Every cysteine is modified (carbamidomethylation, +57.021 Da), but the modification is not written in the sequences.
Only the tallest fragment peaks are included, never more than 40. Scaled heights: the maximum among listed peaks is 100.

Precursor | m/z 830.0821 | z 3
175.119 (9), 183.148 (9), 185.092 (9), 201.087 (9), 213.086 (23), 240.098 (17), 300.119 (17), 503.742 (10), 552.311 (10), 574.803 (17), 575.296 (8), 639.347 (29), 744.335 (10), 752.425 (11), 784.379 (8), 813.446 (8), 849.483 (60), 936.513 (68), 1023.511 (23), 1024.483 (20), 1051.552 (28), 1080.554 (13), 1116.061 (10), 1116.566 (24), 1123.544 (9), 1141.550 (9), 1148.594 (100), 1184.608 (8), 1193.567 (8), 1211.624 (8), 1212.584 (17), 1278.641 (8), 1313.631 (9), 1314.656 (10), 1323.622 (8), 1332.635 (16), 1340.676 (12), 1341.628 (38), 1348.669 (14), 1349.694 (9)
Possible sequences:
1) EQADSGRPTVVAEPDSPISTIYR, probability 98%
Modified residues: none
Chemical formula: C106H170N30O39
Theoretical neutral mass: 2487.2241 Da
Mass error: +0.1 ppm
Matched intensity: 73%
Taxon: Cupriavidus metallidurans
Precursor neutral mass: 2487.224 Da
Annotated peaks: {"175.119": "y1", "185.092": "internal SP", "201.087": "internal AE", "213.086": "internal PD", "240.098": "b2-H2O", "300.119": "internal PDS", "552.311": "y4", "574.803": "y10^2+", "639.347": "y5", "744.335": "b7", "752.425": "y6", "849.483": "y7", "936.513": "y8", "1024.483": "b10-NH3", "1051.552": "y9", "1080.554": "y20^2+", "1116.061": "y21^2+", "1116.566": "y21^2+ isotope", "1123.544": "b11-NH3", "1148.594": "y10", "1193.567": "b12-H2O", "1211.624": "b12", "1323.622": "b13-NH3", "1348.669": "y12"}

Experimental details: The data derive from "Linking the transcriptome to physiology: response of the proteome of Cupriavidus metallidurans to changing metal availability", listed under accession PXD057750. Sample origin: Cupriavidus metallidurans CH34. Conditions of this sample: medium: Tris-buffered mineral salt medium with sodium gluconate. The peptides come from proteins digested with trypsin. Instrument = Orbitrap Exploris 480; fragmentation = HCD.